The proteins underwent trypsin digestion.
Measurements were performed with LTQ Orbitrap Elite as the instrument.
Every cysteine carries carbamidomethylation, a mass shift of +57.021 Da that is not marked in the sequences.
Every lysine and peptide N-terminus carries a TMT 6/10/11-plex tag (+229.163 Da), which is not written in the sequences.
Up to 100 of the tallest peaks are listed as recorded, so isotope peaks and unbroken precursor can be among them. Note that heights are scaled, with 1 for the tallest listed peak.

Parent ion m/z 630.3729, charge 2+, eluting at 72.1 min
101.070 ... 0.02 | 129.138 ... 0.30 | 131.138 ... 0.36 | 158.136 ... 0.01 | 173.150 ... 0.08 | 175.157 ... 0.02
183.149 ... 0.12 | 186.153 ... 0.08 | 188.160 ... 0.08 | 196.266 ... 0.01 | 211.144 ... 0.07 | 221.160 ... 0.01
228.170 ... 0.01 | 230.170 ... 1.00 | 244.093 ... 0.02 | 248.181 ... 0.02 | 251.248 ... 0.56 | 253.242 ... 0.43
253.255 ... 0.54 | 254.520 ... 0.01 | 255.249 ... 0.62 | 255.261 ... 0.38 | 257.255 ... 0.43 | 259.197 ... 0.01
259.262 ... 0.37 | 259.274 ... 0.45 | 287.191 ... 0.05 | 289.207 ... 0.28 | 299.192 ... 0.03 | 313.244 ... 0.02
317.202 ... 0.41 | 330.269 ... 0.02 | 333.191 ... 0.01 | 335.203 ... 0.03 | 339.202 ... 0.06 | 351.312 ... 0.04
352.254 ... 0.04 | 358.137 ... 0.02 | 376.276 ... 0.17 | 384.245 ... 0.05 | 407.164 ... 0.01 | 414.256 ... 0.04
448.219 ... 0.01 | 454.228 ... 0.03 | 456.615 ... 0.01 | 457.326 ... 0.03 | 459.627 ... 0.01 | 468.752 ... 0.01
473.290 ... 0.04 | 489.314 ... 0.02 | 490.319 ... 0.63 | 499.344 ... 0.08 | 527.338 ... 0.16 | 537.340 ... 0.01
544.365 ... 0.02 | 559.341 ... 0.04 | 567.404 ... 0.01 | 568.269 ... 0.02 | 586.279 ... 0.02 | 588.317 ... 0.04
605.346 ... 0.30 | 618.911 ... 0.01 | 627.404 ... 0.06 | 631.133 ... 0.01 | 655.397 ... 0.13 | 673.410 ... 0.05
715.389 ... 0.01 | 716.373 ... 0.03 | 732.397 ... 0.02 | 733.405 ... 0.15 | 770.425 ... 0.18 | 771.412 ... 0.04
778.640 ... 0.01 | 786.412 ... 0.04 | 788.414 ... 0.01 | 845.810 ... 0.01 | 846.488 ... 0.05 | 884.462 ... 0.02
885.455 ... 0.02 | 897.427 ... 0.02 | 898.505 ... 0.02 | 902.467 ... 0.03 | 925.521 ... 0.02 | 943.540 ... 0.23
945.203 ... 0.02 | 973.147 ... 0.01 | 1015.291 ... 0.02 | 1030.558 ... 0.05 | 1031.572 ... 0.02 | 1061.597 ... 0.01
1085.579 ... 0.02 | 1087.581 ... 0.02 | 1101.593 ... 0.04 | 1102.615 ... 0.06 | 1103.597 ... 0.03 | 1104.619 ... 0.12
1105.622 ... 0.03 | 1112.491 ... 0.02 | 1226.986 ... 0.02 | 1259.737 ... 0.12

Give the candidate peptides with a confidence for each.
1) SPLQN[Deamidated]NK	0.99

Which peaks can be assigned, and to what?
101.070 [imm Q] | 129.138 [reporter] | 131.138 [reporter] | 230.170 [cleaved tag] | 289.207 [a1] | 317.202 [b1] | 339.202 [int. PLQ] | 358.137 [int. QN[Deamidated]N] | 376.276 [y1] | 414.256 [b2] | 454.228 [int. PLQN[Deamidated]] | 473.290 [y2-17] | 490.319 [y2] | 499.344 [a3] | 527.338 [b3] | 568.269 [int. PLQN[Deamidated]N] | 588.317 [y3-17] | 605.346 [y3] | 627.404 [a4] | 655.397 [b4] | 715.389 [y4-18] | 716.373 [y4-17] | 733.405 [y4] | 770.425 [b5] | 846.488 [y5] | 884.462 [b6] | 943.540 [y6] | 1259.737 [prec]

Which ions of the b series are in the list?
b1, b2, b3, b4, b5 and b6.

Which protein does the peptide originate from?
Vitellinogen open beta-sheet domain-containing protein (MGAL_10B011716, A0A8B6HL13), residues 858 to 864; it is shared, with other genes numbering 1.

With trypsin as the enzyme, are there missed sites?
No.

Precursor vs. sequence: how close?
The m/z calculates to 630.3716, so the error is +2.0 ppm.